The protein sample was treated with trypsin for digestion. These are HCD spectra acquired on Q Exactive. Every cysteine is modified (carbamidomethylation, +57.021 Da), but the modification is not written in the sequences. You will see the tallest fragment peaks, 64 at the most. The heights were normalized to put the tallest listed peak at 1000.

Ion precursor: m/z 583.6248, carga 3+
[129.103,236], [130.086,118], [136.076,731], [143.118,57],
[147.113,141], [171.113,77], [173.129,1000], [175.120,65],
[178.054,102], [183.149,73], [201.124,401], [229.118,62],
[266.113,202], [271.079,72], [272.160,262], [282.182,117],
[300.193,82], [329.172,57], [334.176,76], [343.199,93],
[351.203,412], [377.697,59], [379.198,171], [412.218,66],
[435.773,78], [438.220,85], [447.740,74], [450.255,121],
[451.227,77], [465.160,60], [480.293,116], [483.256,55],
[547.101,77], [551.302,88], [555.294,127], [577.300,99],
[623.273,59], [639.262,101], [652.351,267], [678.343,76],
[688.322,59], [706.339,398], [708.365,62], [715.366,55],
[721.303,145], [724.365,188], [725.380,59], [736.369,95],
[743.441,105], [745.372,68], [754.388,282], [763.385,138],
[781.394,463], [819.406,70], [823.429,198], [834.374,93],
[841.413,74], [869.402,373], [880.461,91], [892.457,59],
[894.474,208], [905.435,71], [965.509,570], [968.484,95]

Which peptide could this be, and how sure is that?
KIN[Deamidated]GYEYVETTTTTK (confidence 95%)

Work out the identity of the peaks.
129.103 (y1-H2O) | 130.086 (y1-NH3) | 136.076 (imm. Y) | 147.113 (y1) | 450.255 (y4) | 465.160 (internal-N[Deamidated]GYE) | 551.302 (y5) | 577.300 (b5) | 652.351 (y6) | 678.343 (a6) | 688.322 (b6-H2O) | 706.339 (b6) | 763.385 (y7-H2O) | 781.394 (y7) | 841.413 (a7) | 869.402 (b7) | 880.461 (y8)

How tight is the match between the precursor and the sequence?
The calculated m/z comes out at 583.6245, for an error of +0.5 ppm.

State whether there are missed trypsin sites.
Cleavage was missed after K1, for a total of 1.